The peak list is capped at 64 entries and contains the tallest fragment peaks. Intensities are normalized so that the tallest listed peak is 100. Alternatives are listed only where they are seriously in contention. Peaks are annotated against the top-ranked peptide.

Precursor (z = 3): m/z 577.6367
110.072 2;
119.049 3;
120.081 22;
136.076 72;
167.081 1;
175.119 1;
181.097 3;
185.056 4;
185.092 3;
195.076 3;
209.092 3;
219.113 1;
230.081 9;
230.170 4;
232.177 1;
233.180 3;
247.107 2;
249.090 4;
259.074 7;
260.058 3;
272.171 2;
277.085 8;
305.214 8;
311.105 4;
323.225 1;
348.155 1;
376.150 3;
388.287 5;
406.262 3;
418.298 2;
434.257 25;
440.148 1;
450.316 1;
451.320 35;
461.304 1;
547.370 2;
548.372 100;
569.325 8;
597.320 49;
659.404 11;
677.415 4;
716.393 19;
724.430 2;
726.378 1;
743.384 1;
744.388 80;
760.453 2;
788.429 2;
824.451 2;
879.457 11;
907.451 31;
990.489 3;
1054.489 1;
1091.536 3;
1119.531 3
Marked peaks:
y_1 +K[TMTpro] 451.32
y_2 +P 548.37
y_3 +E 677.42
y_4 +M[Oxidation] 824.45
b_1 +[TMTpro]-E 434.26
b_2 +Y 597.32
b_3 +F 744.39
b_4 +Y 907.45
b_5 +M[Oxidation] 1054.49
y_3-H2O 659.40
y_4-CH4SO 760.45
b_3-H2O 726.38
b_5-CH4SO 990.49
b_6-CH4SO 1119.53
a_1 406.26
a_2 569.33
a_3 716.39
a_4 879.46
int. M[Oxidation]E-CO 249.09
int. M[Oxidation]E-H2O 259.07
int. M[Oxidation]E 277.09
int. YM[Oxidation] 311.11
int. YM[Oxidation]E 440.15
immonium F 120.08
immonium Y 136.08
cleaved tag 305.21
Putative IDs: {"[TMTpro]-EYFYM[Oxidation]EPK[TMTpro]": "confident"}
Intensity explained: 87%
Bond coverage: 7 of 7
Protein match: NAD(P) transhydrogenase, mitochondrial (LOC103052898, A0A9F2NHG5)
Species: Python bivittatus
Neutral mass: 1729.888 Da
Order not shown by the fragments: none

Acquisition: The sample under study is from Python bivittatus. Conditions of this sample: material: heart ventricle tissue; mixed: pooled feeding timepoints (TMT multiplex). Digestion: trypsin. Analysis was carried out on Q Exactive HF-X. These are deconvoluted peaks, so an ion of higher charge, the precursor included, can appear at its 1+ m/z.